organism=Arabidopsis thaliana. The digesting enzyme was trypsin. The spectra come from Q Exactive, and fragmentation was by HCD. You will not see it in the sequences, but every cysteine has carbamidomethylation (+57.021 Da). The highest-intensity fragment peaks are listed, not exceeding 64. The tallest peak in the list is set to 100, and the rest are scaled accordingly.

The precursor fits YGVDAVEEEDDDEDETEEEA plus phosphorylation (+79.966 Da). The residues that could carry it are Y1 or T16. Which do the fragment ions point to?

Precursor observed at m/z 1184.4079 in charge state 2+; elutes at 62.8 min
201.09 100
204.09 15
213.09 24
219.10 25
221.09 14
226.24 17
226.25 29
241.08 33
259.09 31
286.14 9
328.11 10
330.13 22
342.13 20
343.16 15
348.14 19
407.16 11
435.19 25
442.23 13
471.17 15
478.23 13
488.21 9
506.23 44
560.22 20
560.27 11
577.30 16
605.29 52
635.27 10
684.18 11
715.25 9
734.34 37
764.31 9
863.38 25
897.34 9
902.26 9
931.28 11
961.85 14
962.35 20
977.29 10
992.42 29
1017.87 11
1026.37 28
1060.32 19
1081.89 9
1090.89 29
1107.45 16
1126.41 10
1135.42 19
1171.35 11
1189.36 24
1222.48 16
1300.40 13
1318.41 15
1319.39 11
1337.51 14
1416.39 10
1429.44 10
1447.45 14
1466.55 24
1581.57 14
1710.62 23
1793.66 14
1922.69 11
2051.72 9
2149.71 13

The signal assigned to b5 at 506.23, b6 at 605.29 and b7 at 734.34 is compatible with T16 and not with Y1. Modification site T16, peptide YGVDAVEEEDDDEDET[Phospho]EEEA.

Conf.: 0.99
Fragment assignments:
y2	219.10
y3	348.14
y7	902.26
b2	221.09
b4	435.19
b5	506.23
b6	605.29
b7	734.34
b8	863.38
b9	992.42
b10	1107.45
b11	1222.48
b12	1337.51
b13	1466.55
b14	1581.57
b15	1710.62
b18	2149.71
y2-H2O	201.09
y3-H2O	330.13
y5-H3PO4	560.22
b5-H2O	488.21
b16-H3PO4	1793.66
b17-H3PO4	1922.69
b18-H3PO4	2051.72
a5	478.23
a6	577.30
precursor-H3PO4²⁺	1135.42
int EE-H2O	241.08
int EE	259.09
int VDA	286.14
int GVDA	343.16